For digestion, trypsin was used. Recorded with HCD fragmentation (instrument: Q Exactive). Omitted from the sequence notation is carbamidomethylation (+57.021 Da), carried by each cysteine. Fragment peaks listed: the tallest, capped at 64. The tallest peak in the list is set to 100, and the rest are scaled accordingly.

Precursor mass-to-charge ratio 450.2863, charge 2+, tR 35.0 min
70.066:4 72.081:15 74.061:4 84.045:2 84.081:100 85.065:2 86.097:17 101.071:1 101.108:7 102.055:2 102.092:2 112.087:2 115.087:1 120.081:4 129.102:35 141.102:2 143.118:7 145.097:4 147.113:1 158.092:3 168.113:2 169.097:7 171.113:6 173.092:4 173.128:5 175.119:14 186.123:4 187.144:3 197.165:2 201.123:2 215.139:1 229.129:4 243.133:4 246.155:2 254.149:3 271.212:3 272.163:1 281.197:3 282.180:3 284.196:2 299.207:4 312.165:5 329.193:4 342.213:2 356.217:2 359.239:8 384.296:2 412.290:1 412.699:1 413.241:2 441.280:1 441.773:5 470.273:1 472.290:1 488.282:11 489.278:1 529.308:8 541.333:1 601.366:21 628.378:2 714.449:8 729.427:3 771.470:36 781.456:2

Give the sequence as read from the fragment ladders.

With m/z 450.2863 and charge 2+, the precursor has a neutral mass of 898.558 Da.

Reading the y ions from the C-terminus, with water plus a proton (19.018) as the start:
y1 175.119: +156.101 = R
y2 246.155: +71.036 = A
y3 359.239: +113.084 = L/I
y4 488.282: +129.043 = E
y5 601.366: +113.084 = L/I
y6 714.449: +113.083 = L/I
y7 771.470: +57.021 = G
MH+ minus the last y ion: 128.10 = K

Series: b; read from: N-terminus; start: a proton (1.007):
b2 186.123: +185.116 = tentatively G + K, order unknown
b3 299.207: +113.084 = L/I
b4 412.290: +113.083 = L/I
b5 541.333: +129.043 = E
Gap between the last b ion and the whole peptide (MH+, less water): 340.22 = an unread stretch

Calculated mass 898.560 Da; matched peptide KGILELAR. Note that the steps do not separate L from I.

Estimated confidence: 99%
Ions assigned: E-H2O immonium at 84.045, K-NH3 immonium at 84.081, L/I immonium at 86.097, a1 at 101.108, E immonium at 102.055, R-NH3 immonium at 112.087, y1-NH3 at 158.092, b2-H2O at 168.113, b2-NH3 at 169.097, y1 at 175.119, b2 at 186.123, y2-NH3 at 229.129, y2 at 246.155, a3 at 271.212, b3-H2O at 281.197, b3-NH3 at 282.180, internal GIL at 284.196, b3 at 299.207, y3-NH3 at 342.213, internal ILE at 356.217, y3 at 359.239, a4 at 384.296, b4 at 412.290, internal GILE at 413.241, p-H2O(2+) at 441.280, p-NH3(2+) at 441.773, y4-H2O at 470.273, y4 at 488.282, b5 at 541.333, y5 at 601.366, y6 at 714.449, y7 at 771.470